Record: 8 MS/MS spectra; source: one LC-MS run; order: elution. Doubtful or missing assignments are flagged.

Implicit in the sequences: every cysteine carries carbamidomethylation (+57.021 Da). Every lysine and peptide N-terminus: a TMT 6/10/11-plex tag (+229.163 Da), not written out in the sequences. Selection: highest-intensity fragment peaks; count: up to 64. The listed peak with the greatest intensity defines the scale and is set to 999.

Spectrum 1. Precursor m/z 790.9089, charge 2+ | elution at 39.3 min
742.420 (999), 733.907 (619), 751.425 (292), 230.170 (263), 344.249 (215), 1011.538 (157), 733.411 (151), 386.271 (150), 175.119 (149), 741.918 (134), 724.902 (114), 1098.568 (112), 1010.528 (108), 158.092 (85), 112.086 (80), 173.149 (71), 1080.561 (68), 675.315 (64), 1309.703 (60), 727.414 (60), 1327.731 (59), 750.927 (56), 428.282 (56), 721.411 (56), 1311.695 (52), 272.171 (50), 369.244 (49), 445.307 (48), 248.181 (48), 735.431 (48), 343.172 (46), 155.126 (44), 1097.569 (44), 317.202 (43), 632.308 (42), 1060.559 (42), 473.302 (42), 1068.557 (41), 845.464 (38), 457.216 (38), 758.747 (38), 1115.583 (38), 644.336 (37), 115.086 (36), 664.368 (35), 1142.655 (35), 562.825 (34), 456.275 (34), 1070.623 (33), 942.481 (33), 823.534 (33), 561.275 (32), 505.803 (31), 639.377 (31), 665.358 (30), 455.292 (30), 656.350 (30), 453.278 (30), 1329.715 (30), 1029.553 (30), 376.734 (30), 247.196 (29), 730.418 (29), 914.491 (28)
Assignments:
112.086 immonium R-NH3
158.092 y1-NH3
175.119 y1
230.170 intact tag
343.172 y3-NH3
386.271 b1
445.307 a2
455.292 b2-H2O
456.275 b2-NH3
457.216 y4-NH3
473.302 b2
561.275 y5
632.308 y6
639.377 b4-H3PO4
741.918 parent-H3PO4²⁺
1010.528 y10-H3PO4
1097.569 y11-H3PO4
Candidate sequences:
1. RSPS(+79.97)IVASNQGR, probability 98%
Modifications: phosphorylation on S4
Formula: C59[13C]4H111N21[15N]O23P
Monoisotopic mass: 1579.8035 Da
Observed mass: 1579.803 Da
Stretches of unproven order: P3-V6, S8-G11

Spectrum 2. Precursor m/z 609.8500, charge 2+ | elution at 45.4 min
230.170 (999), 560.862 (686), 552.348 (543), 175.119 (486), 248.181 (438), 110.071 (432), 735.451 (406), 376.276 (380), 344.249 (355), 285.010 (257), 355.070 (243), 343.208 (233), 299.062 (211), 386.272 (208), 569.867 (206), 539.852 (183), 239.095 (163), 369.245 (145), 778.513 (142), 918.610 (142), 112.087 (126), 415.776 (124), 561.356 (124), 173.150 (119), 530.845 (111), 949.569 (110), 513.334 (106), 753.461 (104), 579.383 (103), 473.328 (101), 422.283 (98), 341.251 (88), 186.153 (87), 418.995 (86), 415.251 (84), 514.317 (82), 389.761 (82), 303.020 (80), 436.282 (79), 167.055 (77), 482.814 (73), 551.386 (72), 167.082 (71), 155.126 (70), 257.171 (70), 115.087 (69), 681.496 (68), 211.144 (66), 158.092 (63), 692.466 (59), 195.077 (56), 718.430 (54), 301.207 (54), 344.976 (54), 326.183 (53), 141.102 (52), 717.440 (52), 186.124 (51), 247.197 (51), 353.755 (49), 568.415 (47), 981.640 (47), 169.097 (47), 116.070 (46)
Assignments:
112.087 immonium R-NH3
158.092 y1-NH3
175.119 y1
230.170 intact tag
326.183 y3-NH3
343.208 y3
386.272 b1
389.761 b5-H3PO4²⁺
560.862 parent-H3PO4²⁺
568.415 a3
579.383 b3-NH3
692.466 b4-NH3
735.451 y7-H3PO4
778.513 b5-H3PO4
Candidate sequences:
1. RPLIS(+79.97)PAR, probability 90%
Modifications: phosphorylation on S5
Formula: C48[13C]4H93N15[15N]O15P
Monoisotopic mass: 1217.6848 Da
Observed mass: 1217.685 Da
Stretches of unproven order: P2-S5, P6-A7

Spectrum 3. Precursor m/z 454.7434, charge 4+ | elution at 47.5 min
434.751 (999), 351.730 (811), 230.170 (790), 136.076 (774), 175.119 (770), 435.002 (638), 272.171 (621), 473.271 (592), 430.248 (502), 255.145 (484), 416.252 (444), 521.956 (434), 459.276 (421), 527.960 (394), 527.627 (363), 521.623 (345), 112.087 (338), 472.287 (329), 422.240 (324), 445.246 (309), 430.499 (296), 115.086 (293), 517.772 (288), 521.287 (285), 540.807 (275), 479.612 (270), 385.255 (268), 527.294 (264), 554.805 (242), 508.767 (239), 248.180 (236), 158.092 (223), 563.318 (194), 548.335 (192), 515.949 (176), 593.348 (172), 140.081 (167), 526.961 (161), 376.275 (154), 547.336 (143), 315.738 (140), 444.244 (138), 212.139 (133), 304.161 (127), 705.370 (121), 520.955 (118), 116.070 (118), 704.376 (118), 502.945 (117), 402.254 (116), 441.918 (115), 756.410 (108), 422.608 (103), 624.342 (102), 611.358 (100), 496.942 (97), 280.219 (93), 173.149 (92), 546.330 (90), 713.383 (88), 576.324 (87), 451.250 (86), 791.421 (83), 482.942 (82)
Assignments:
112.087 immonium R-NH3
136.076 immonium Y
158.092 y1-NH3
175.119 y1
230.170 intact tag
255.145 y2-NH3
272.171 y2
351.730 b2²⁺
385.255 y3
416.252 b3²⁺
422.240 b6³⁺
430.248 parent-H3PO4⁴⁺
430.499 parent-H3PO4⁴⁺ 13C
444.244 y7-H3PO4²⁺
473.271 b4²⁺
508.767 y8-H3PO4²⁺
554.805 b5²⁺
624.342 b6-NH3²⁺
Candidate sequences:
1. KDENYRS(+79.97)LPR, probability 95%
Modifications: phosphorylation on S7
Formula: C70[13C]8H129N20[15N]2O25P
Monoisotopic mass: 1814.9446 Da
Observed mass: 1814.944 Da
Stretches of unproven order: K1-D2

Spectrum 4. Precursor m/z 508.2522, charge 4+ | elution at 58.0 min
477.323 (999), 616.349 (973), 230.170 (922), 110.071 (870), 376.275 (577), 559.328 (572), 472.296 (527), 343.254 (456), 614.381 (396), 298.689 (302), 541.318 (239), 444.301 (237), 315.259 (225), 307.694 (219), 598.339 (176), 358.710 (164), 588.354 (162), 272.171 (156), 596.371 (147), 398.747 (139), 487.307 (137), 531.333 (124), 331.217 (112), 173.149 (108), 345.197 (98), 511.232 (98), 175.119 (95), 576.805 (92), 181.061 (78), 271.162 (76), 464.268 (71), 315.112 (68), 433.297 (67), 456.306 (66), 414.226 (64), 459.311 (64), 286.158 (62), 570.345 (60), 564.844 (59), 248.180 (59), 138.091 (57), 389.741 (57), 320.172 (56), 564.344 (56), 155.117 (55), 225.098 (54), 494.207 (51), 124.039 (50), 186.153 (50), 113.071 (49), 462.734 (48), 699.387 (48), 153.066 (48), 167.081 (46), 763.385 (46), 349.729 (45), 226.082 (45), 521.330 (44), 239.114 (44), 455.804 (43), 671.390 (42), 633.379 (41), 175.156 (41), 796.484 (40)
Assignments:
110.071 immonium H
230.170 intact tag
239.114 HT internal
298.689 y3-H2O²⁺
307.694 y3²⁺
315.259 a1
343.254 b1
376.275 y1
398.747 y5-H3PO4²⁺
444.301 a2
459.311 y2-H2O
464.268 y6-H3PO4²⁺
472.296 b2
477.323 y2
531.333 a3
541.318 b3-H2O
559.328 b3
588.354 a4
596.371 y3-H2O
598.339 b4-H2O
614.381 y3
616.349 b4
699.387 b5-CH4SO
763.385 b5
796.484 y5-H3PO4
Candidate sequences:
1. LESGM(+15.99)QNMS(+79.97)IHTK, probability 95%
Modifications: oxidation on M5 and phosphorylation on S9
Formula: C76[13C]8H143N20[15N]2O29PS2
Monoisotopic mass: 2028.9779 Da
Observed mass: 2028.980 Da
Stretches of unproven order: Q6-I10

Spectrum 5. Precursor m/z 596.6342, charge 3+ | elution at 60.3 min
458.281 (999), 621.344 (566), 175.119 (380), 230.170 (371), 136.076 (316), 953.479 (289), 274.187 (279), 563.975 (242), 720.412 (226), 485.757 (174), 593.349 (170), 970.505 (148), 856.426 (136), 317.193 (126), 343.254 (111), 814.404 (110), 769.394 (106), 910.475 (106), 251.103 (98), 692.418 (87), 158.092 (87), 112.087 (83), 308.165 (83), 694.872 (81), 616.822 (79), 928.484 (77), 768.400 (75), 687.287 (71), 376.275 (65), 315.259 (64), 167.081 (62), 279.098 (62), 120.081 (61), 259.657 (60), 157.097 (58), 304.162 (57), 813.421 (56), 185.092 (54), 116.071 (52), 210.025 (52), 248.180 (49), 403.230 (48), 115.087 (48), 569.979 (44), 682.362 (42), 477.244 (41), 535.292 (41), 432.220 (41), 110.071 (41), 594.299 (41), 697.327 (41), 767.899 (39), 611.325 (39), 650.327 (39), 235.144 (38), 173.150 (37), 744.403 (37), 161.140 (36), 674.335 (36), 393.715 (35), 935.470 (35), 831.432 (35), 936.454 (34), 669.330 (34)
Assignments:
112.087 immonium R-NH3
136.076 immonium Y
157.097 PS-CO internal
158.092 y1-NH3
167.081 PS-H2O internal
175.119 y1
185.092 PS internal
230.170 intact tag
251.103 DY-CO internal
274.187 y2
279.098 DY internal
315.259 a1
343.254 b1
393.715 y7-H3PO4²⁺
403.230 y3
458.281 b2
485.757 y9-H3PO4²⁺
535.292 y10-H3PO4²⁺
563.975 parent-H3PO4³⁺
593.349 a3
616.822 y11-H3PO4²⁺
621.344 b3
674.335 y12-H3PO4²⁺
692.418 a4
720.412 b4
970.505 y9-H3PO4
Candidate sequences:
1. LDYVPSSAS(+79.97)REVR, probability 50%
2. LDYVPSS(+79.97)ASREVR, probability 40%
3. LDYVPS(+79.97)SASREVR, probability 10%
These differ only in where the modification sits.
Observed mass: 1786.881 Da

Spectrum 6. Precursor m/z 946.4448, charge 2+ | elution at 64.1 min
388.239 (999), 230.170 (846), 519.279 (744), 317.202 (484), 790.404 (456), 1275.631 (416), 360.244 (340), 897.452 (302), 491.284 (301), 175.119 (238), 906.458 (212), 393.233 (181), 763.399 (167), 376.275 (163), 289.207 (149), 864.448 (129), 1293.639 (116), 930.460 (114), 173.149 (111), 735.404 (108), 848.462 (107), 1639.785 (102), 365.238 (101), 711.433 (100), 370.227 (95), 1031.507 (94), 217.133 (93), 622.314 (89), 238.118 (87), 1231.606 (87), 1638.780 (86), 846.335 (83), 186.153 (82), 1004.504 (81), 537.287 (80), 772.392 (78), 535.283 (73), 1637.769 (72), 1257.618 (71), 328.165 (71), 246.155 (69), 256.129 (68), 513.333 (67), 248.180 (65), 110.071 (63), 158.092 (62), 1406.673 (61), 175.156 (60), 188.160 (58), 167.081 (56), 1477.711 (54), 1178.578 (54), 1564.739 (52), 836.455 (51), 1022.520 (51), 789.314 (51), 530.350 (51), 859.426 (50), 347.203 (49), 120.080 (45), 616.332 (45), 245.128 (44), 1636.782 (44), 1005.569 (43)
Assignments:
120.080 immonium F
158.092 y1-NH3
175.119 y1
217.133 PF-CO internal
230.170 intact tag
238.118 PAS-H2O internal
245.128 PF internal
246.155 y2
256.129 PAS internal
289.207 a1
317.202 b1
347.203 y3
360.244 a2
370.227 b2-H2O
388.239 b2
491.284 a3
519.279 b3
535.283 y5
616.332 b4
622.314 y6
735.404 a5
763.399 b5
772.392 y8-H2O
790.404 y8
836.455 a6
859.426 y9-H3PO4
864.448 b6
897.452 parent-H3PO4²⁺
930.460 y10-H3PO4
1004.504 b8-H3PO4
1031.507 y11-H3PO4
1178.578 y12-H3PO4
1275.631 y13-H3PO4
1406.673 y14-H3PO4
1477.711 y15-H3PO4
Candidate sequences:
1. SAMPFTAS(+79.97)PASSTTAR, probability 99%
Modifications: phosphorylation on S8
Formula: C74[13C]4H128N20[15N]O29PS
Monoisotopic mass: 1890.8750 Da
Observed mass: 1890.875 Da
Stretches of unproven order: A7-S8, P9-A10, S12-T13

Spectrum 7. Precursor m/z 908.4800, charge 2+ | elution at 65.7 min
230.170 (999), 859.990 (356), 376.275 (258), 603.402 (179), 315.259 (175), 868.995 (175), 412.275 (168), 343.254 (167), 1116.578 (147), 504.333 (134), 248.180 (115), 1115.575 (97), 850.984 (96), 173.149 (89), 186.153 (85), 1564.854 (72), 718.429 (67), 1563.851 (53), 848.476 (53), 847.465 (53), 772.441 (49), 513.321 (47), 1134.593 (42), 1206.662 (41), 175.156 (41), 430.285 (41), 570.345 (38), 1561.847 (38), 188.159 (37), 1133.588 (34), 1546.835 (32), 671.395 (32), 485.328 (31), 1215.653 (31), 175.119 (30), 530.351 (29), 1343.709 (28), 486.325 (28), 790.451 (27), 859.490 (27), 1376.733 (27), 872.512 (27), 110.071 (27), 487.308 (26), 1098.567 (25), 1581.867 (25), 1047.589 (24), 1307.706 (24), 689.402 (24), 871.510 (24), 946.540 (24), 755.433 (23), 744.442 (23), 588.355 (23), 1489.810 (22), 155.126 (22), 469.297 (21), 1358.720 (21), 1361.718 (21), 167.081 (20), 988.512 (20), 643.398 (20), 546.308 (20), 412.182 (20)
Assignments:
230.170 intact tag
315.259 a1
343.254 b1
376.275 y1
412.275 b2-H2O
430.285 b2
486.325 y2-H2O
487.308 y2-NH3
504.333 y2
513.321 b3-H2O
570.345 b4-H2O
588.355 b4
603.402 y3
671.395 b5-H3PO4
718.429 y4
772.441 b6-H3PO4
847.465 y5
859.490 parent-H3PO4²⁺
871.510 b7-H3PO4
946.540 y6
1047.589 y7
1115.575 b9-H3PO4
Candidate sequences:
1. LSTGT(+79.97)TVEDVQK, probability 45%
2. LSTGTT(+79.97)VEDVQK, probability 40%
3. LST(+79.97)GTTVEDVQK, probability 10%
These differ only in where the modification sits.
Observed mass: 1814.945 Da

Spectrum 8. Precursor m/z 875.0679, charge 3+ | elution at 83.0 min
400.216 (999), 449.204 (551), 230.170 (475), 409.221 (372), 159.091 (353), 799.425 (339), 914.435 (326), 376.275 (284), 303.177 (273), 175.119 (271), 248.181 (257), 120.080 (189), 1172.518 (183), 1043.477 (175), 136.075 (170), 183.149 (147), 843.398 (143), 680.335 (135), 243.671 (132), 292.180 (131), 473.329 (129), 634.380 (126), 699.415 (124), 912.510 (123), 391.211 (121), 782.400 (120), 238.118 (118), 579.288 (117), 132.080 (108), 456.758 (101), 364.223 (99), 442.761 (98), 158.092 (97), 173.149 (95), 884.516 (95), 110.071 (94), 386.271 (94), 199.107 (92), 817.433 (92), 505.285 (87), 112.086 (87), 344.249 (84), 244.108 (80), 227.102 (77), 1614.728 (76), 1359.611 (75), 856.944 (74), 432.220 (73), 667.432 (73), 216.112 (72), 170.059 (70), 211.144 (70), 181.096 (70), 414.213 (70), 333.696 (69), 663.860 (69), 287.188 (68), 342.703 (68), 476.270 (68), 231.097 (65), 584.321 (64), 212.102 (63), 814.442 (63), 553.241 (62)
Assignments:
112.086 immonium R-NH3
120.080 immonium F
136.075 immonium Y
158.092 y1-NH3
159.091 immonium W
175.119 y1
181.096 PT-H2O internal
183.149 LP-CO internal
199.107 PT internal
211.144 LP internal
216.112 GW-CO internal
230.170 intact tag
244.108 GW internal
292.180 b3-H3PO4²⁺
303.177 y3
342.703 b4-H3PO4²⁺
386.271 b1
400.216 b5-H3PO4²⁺
414.213 y4-H2O
432.220 y4
449.204 b5²⁺
456.758 b6-H3PO4²⁺
505.285 b7-H3PO4²⁺
579.288 y5
584.321 b9-H3PO4²⁺
680.335 y6
799.425 b5-H3PO4
843.398 y7
912.510 b6-H3PO4
914.435 y8
1043.477 y9
1172.518 y10
Candidate sequences:
1. RQS(+79.97)TDLPTGWEEAYTFEGAR, probability 85%
2. RQST(+79.97)DLPTGWEEAYTFEGAR, probability 5%
These differ only in where the modification sits.
Modifications: phosphorylation on S3
Formula: C109[13C]4H169N29[15N]O40P
Monoisotopic mass: 2622.1955 Da
Observed mass: 2622.182 Da
Stretches of unproven order: Q2-D5, L6-W10, G18-A19

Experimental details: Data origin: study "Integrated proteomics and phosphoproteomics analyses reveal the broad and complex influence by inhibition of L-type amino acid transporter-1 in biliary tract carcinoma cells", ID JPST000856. Sample from Homo sapiens. Enzymatic digestion was performed using trypsin. Mass spectrometer used: Q Exactive.